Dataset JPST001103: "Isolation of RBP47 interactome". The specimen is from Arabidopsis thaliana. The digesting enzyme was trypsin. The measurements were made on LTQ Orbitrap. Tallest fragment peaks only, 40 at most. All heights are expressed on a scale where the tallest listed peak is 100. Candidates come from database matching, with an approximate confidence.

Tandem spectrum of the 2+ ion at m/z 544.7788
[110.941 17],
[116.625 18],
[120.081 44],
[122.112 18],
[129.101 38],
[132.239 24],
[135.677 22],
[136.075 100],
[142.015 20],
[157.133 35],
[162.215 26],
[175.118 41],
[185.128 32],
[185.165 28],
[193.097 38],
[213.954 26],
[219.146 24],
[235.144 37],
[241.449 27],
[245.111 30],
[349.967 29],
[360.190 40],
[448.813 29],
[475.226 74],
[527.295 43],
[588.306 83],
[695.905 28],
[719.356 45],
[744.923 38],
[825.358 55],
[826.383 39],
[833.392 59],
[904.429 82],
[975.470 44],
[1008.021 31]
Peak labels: 588.306 = y5, 904.429 = y8, 475.226 = y4, 833.392 = y7, 719.356 = y6, 975.470 = y9, 175.118 = y1, 157.133 = a2, 185.128 = b2
Proposed sequence: IAANMIGQDR (confidence 99%)
Elemental formula: C44H77N15O15S
Calculated monoisotopic mass: 1087.5444 Da
Mass error: -1.3 ppm
Cleavages seen: 7 of 9
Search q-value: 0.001